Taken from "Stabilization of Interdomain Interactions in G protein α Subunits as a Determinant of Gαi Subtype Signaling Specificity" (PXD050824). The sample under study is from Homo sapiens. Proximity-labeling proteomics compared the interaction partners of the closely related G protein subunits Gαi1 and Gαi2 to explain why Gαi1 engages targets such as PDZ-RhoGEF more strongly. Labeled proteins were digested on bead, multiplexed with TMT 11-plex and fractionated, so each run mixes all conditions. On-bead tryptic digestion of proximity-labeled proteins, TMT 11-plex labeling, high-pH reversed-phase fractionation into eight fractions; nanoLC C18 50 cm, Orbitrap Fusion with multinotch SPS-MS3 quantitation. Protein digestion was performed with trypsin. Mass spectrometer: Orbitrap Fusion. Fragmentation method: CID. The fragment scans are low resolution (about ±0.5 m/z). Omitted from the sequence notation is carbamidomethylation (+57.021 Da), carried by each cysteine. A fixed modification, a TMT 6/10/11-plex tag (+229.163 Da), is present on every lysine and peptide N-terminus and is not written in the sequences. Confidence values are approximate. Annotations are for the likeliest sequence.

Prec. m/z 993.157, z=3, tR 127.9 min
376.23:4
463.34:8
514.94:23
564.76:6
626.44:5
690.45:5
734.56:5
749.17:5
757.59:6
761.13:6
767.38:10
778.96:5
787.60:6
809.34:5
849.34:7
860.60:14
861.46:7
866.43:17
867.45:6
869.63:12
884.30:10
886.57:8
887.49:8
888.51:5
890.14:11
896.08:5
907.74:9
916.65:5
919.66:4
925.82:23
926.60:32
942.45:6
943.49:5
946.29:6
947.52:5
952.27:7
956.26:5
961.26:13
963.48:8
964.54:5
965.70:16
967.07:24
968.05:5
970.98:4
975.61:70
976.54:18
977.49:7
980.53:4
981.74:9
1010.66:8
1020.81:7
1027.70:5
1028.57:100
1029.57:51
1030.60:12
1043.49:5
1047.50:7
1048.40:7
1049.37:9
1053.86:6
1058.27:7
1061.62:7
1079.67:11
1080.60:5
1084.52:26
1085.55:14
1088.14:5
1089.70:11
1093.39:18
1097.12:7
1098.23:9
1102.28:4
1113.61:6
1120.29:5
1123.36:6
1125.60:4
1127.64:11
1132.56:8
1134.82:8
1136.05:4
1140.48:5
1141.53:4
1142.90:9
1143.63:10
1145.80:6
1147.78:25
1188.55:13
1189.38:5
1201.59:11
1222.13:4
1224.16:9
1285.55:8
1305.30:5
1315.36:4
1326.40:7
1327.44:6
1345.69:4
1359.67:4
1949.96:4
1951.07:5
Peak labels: 376.23: y1 | 463.34: y2 | 514.94: y7(2+) | 626.44: y3 | 757.59: b5 | 860.60: b15-H2O(2+) | 869.63: b15(2+) | 886.57: b6 | 925.82: b16(2+) | 975.61: b17(2+) | 1010.66: y7-H2O | 1028.57: y7 | 1029.57: y7+i | 1084.52: b8 | 1085.55: b8+i | 1127.64: y8 | 1285.55: b11 | 1949.96: b17 | 1951.07: b17+i
Proposed peptides:
1. SYGGYEVVGGSSDSYLVPGM[Oxidation]TYSK (90%)
Intensity explained: 38%; Bonds covered: 10 of 23; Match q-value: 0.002; From protein: Corneodesmosin (CDSN, Q15517); Position in protein: 292-315; Species: Homo sapiens; Neutral mass: 2976.449 Da